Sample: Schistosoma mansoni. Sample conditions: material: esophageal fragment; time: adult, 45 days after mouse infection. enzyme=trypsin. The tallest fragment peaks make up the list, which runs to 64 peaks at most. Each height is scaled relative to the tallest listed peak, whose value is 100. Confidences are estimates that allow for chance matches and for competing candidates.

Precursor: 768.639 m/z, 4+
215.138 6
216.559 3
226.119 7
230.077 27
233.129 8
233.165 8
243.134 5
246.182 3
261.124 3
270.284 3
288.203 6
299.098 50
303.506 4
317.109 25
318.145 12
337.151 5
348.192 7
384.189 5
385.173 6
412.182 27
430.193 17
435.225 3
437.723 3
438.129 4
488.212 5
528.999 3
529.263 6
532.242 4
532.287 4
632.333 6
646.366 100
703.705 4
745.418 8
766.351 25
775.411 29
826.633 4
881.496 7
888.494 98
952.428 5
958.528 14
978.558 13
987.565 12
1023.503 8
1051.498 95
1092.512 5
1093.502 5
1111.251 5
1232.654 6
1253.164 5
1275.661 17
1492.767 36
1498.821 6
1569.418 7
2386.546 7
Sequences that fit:
1. DNSLVPPYSSPHWVPYGSTVIEPQFVR - strong, 90%
Explained intensity: 61%
Cleavages seen: 10 of 26
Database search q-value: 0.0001
From protein: Vesicular integral-membrane protein vip36 (Mannose-binding lectin 2)-related (G4M103)
Location: 22-48
Fragment ions: 215.138 -> internal IE-CO | 226.119 -> internal PQ | 230.077 -> b2 | 233.129 -> internal PY-CO | 243.134 -> internal IE | 261.124 -> internal PY | 299.098 -> b3-H2O | 317.109 -> b3 | 318.145 -> internal PYG | 412.182 -> b4-H2O | 430.193 -> b4 | 529.263 -> b5 | 532.242 -> internal PPYSS | 532.287 -> y4-NH3 | 646.366 -> y5 | 775.411 -> y6 | 888.494 -> y7 | 987.565 -> y8 | 1092.512 -> b20++ | 1232.654 -> y11 | 1492.767 -> y13